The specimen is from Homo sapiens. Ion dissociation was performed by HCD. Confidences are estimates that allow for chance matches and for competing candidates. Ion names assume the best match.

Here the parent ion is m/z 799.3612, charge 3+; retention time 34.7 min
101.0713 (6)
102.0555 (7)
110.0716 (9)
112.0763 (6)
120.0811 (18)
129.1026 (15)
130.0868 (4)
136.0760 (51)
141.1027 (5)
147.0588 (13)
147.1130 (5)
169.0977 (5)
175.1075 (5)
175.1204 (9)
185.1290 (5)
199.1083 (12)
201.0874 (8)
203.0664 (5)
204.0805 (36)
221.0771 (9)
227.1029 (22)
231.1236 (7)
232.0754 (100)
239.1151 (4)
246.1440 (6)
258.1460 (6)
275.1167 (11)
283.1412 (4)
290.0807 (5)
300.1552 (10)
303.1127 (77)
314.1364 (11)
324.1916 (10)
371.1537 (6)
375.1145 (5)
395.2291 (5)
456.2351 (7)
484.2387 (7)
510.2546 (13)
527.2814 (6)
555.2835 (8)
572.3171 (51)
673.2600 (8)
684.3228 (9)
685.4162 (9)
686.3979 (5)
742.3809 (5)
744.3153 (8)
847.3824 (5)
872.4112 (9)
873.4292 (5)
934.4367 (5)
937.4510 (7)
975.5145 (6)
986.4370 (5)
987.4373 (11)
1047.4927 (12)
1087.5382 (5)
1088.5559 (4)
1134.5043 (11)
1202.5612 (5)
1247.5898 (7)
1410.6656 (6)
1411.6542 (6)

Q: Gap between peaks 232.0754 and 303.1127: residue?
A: A difference of 71.0373 is observed; it matches alanine (A), residue mass 71.0371.

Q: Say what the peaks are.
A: [(102.0555, "imm(E)"), (110.0716, "imm(H)"), (120.0811, "imm(F)"), (136.0760, "imm(Y)"), (141.1027, "int(AP-CO)"), (147.0588, "a1"), (169.0977, "int(AP)"), (185.1290, "int(LA)"), (199.1083, "int(PE-CO)"), (201.0874, "int(AE)"), (203.0664, "y2-H2O"), (204.0805, "a2"), (221.0771, "y2"), (227.1029, "int(PE)"), (232.0754, "b2"), (239.1151, "int(HT)"), (258.1460, "int(SGL)"), (275.1167, "a3"), (303.1127, "b3"), (314.1364, "int(PES)"), (371.1537, "int(PESG)"), (375.1145, "y4-H2O"), (484.2387, "int(PESGL)"), (673.2600, "b7"), (744.3153, "y7"), (872.4112, "y8"), (934.4367, "y17^2"), (987.4373, "y9"), (1047.4927, "y19^2"), (1134.5043, "y10"), (1247.5898, "y11"), (1410.6656, "y12")]

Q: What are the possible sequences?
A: [Carbamyl]-MGAPESGLAEYLFDKHTLGDSD (confidence 99%)